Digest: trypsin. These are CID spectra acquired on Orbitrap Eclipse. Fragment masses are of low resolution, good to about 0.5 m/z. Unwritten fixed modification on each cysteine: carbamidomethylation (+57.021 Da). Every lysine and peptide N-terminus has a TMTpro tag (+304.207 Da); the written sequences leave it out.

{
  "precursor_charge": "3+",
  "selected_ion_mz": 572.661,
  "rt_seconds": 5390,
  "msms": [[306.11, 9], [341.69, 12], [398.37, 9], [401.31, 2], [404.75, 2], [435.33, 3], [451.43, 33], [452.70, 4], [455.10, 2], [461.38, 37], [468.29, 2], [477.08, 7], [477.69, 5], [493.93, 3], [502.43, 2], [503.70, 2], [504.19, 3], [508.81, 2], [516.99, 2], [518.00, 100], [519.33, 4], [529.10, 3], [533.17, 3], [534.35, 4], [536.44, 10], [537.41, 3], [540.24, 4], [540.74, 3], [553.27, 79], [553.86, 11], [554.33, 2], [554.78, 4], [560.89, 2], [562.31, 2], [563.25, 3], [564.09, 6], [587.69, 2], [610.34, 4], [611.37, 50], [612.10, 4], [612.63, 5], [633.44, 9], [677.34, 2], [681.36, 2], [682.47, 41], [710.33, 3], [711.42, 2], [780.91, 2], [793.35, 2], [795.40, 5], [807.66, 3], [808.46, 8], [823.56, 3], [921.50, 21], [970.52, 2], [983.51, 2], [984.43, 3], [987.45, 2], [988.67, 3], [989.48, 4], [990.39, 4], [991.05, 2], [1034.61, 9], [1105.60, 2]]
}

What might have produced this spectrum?
AVSDMLIACK 99%

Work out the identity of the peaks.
{"306.11": "y2++", "341.69": "y3++", "398.37": "y4++", "404.75": "b5++", "451.43": "y1", "461.38": "b6++", "518.00": "b7++", "534.35": "a3", "553.27": "b8++", "611.37": "y2", "633.44": "b9++", "677.34": "b4", "682.47": "y3", "795.40": "y4", "808.46": "b5", "921.50": "b6", "1034.61": "b7", "1105.60": "b8"}

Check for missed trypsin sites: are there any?
None present.